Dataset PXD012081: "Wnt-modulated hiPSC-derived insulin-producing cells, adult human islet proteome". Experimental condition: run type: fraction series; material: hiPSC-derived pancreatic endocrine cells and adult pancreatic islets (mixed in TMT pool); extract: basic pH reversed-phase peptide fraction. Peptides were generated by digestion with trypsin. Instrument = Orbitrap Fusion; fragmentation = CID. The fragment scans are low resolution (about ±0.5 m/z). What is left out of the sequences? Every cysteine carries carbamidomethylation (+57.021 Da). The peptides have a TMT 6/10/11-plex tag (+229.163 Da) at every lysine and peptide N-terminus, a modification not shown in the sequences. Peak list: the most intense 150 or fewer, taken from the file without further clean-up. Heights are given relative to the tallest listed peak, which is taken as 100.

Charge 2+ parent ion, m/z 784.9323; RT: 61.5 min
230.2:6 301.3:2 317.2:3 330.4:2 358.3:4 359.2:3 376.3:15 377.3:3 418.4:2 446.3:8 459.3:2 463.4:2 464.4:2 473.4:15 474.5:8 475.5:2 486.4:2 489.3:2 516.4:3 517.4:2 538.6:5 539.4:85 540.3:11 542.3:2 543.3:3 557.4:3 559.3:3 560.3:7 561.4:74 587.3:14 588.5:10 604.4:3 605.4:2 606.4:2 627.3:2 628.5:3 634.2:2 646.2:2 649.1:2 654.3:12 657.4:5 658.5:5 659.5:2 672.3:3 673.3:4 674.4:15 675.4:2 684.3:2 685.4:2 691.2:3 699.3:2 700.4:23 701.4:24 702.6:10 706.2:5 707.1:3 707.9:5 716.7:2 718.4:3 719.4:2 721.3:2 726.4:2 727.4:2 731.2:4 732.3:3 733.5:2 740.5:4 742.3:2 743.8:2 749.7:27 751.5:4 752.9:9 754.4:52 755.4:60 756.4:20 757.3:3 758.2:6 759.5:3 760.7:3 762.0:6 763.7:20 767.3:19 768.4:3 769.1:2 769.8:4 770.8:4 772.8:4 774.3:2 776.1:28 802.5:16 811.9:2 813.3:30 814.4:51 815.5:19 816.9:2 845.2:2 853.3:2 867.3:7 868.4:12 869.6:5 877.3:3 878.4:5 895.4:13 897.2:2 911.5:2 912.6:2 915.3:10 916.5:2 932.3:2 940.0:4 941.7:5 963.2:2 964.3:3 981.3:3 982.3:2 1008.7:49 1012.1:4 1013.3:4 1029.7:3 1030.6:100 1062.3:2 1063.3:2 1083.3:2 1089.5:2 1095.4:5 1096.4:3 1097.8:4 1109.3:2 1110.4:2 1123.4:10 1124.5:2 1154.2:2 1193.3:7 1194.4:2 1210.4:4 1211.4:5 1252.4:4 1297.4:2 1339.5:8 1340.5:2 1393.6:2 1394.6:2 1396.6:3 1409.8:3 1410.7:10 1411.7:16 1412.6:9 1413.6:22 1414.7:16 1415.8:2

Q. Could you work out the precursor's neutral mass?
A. The calculation (m/z − 1.00728) × 2 returns 1567.850 Da.

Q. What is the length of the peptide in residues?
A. 9 residues long.

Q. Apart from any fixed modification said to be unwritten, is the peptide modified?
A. No reportable modification.

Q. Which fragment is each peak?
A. 376.3: y(1), 539.4: y(2), 654.3: y(3), 895.4: y(5), 1008.7: y(6), 317.2: b(1), 446.3: b(2), 561.4: b(3), 674.4: b(4), 802.5: b(5), 1030.6: b(7), 358.3: y(1)-H2O, 543.3: b(3)-H2O, 776.1: parent-H2O++, 377.3: y(1) isotope, 540.3: y(2) isotope, 675.4: b(4) isotope

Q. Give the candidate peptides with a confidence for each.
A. SEDIQLDYK
Est. probability: 0.99

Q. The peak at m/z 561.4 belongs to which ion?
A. It is b(3) at m/z 561.4: the first 3 residues (SED), charge 1+.